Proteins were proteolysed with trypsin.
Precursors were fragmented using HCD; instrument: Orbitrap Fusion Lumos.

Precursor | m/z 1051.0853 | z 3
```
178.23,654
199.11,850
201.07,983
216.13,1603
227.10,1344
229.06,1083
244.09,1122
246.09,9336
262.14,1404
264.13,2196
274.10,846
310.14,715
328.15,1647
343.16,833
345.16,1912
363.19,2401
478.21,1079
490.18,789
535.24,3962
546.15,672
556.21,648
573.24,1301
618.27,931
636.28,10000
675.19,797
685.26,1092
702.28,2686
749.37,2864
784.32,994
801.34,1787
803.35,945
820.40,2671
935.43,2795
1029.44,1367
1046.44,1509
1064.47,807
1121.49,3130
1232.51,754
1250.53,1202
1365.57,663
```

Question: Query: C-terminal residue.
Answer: K = lysine.

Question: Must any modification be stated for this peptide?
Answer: Yes, phosphorylation on S14.

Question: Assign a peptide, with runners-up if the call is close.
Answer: MNVPETMNEVLDMS[Phospho]DDEGEDAITGDTDK
Confidence: fairly high

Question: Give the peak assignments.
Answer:
- 262.14: y2
- 363.19: y3
- 478.21: y4
- 535.24: y5
- 636.28: y6
- 749.37: y7
- 820.40: y8
- 935.43: y9
- 1064.47: y10
- 1121.49: y11
- 1250.53: y12
- 1365.57: y13
- 246.09: b2
- 345.16: b3
- 803.35: b7
- 1046.44: b9
- 618.27: y6-H2O
- 1232.51: y12-H2O
- 229.06: b2-NH3
- 199.11: int(PE-CO)
- 227.10: int(PE)
- 244.09: int(NE)
- 274.10: int(TGD)
- 310.14: int(PET-H2O)
- 328.15: int(PET)
- 343.16: int(NEV)
- 573.24: int(PETMN)
- 702.28: int(PETMNE)

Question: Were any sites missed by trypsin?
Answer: Zero missed sites.

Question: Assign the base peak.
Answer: The peak at m/z 636.28 comes from y6, that is, the last 6 residues (TGDTDK), charge 1+.

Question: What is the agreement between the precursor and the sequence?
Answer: +3.2 ppm, based on a calculated m/z of 1051.0820.